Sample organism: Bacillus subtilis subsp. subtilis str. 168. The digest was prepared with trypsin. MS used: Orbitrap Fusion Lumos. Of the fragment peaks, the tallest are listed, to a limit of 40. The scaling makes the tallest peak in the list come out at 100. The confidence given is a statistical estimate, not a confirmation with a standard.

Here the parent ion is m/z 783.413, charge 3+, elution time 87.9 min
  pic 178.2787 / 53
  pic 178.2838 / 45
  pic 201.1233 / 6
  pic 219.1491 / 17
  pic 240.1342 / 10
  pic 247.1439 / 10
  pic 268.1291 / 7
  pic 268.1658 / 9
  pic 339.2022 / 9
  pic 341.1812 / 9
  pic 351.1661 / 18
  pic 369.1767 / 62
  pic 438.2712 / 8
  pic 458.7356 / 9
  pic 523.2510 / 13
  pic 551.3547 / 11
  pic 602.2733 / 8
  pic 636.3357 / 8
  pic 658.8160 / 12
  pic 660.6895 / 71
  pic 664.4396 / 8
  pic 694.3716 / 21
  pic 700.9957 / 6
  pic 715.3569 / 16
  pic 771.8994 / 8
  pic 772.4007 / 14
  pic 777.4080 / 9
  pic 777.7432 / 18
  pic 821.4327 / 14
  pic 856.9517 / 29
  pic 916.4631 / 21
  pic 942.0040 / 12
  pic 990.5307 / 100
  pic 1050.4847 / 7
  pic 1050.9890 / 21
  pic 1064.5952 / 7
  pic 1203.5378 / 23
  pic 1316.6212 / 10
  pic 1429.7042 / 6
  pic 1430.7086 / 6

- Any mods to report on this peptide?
  Yes, it is modified: cyclisation to pyroglutamate on the N-terminus.

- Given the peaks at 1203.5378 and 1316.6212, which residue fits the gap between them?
  Here the gap is 113.0834, a match for leucine or isoleucine (L/I) with its residue mass of 113.0841.

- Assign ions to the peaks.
  y8	916.4631
y8²⁺	458.7356
y11	1203.5378
y11²⁺	602.2733
y12	1316.6212
y12²⁺	658.8160
y13	1429.7042
y13²⁺	715.3569
y14²⁺	771.8994
y15²⁺	821.4327
y16²⁺	856.9517
y18²⁺	942.0040
y19²⁺	990.5307
y20³⁺	694.3716
b3	268.1291
b4	369.1767
b6	523.2510
b7	636.3357
b4-H2O	351.1661
a3	240.1342
a4	341.1812
p-H2O³⁺	777.4080
p-NH3³⁺	777.7432
internal VT	201.1233
internal PGL	268.1658
internal PGLA	339.2022
internal PGLAV	438.2712
internal PGLAVI	551.3547
y14²⁺ isotope	772.4007
y13 isotope	1430.7086

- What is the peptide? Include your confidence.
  {"[-17.0265]-QGVTPGLAVILIGDDPASHSYVR": "99%"}